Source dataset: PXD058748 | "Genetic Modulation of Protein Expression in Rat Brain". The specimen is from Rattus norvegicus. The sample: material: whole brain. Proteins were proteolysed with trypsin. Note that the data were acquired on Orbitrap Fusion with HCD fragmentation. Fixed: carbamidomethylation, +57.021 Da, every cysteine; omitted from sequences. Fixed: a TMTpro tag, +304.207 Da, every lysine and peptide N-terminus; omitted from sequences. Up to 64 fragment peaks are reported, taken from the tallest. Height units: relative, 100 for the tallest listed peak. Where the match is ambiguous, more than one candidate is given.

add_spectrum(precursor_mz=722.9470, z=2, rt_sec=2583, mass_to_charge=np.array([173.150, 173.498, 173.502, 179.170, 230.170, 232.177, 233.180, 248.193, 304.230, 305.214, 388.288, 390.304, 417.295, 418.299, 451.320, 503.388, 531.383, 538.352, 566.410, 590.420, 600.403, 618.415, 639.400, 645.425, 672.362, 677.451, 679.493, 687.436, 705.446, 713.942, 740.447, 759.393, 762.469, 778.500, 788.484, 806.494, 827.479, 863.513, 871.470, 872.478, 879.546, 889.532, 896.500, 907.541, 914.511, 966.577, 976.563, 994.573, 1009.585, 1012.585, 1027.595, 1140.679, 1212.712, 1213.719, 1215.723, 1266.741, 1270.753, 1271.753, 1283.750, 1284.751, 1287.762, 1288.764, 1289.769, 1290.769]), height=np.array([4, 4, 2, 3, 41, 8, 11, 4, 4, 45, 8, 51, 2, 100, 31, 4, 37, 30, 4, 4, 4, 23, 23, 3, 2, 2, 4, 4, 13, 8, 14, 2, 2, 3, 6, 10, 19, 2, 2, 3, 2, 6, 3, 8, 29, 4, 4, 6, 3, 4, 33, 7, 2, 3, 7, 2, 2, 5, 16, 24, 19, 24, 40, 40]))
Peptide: ILSSTTSK
Chance of being right: 0.99
Mass error: +0.0 ppm; Bond coverage: 7 of 7; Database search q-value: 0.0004; From protein: Alpha-internexin (Ina, P23565); Observed mass: 1443.879 Da; Order taken from the database: none
Annotated peaks:
  305.214 whole tag
  390.304 a1
  418.299 b1
  451.320 y1
  503.388 a2
  531.383 b2
  538.352 y2
  590.420 a3
  600.403 b3-18
  618.415 b3
  639.400 y3
  677.451 a4
  687.436 b4-18
  705.446 b4
  713.942 prec-18^2
  740.447 y4
  778.500 a5
  788.484 b5-18
  806.494 b5
  827.479 y5
  879.546 a6
  889.532 b6-18
  896.500 y6-18
  907.541 b6
  914.511 y6
  966.577 a7
  976.563 b7-18
  994.573 b7
  1009.585 y7-18
  1027.595 y7